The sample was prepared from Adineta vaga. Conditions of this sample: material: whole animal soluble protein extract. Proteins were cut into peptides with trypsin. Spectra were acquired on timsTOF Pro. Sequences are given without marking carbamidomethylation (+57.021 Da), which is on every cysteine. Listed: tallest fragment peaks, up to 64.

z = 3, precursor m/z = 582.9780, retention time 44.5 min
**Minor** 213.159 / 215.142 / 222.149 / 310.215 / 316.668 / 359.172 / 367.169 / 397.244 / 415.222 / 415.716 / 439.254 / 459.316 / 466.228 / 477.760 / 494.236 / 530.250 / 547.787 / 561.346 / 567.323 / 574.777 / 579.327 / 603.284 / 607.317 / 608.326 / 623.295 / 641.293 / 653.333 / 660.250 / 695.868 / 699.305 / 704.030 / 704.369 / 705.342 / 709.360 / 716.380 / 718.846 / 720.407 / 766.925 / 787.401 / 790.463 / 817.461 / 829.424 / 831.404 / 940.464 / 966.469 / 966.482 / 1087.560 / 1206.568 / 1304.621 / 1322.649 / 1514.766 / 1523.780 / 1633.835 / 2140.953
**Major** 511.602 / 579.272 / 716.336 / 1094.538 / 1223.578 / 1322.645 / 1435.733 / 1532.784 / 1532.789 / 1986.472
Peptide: ITPIVEGAHIHMLCR [high]
Modified residues: only the fixed ones
Precursor error: +3.0 ppm
Explained intensity: 69%
Cleavages seen: 10 of 14
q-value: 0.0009
Order not shown by the fragments: G7-A8, M12-R15
Assigned peaks:
213.159	internal IV
215.142	b2
310.215	internal PIV
439.254	internal PIVE
511.602	y13(3+)
579.272	y4
603.284	y10-H2O(2+)
699.305	y5-NH3
709.360	y12-H2O(2+)
716.336	y5
829.424	y6
966.482	y7
1094.538	y9
1206.568	y10-NH3
1223.578	y10
1304.621	y11-H2O
1322.645	y11
1435.733	y12
1514.766	y13-H2O
1532.784	y13
1633.835	y14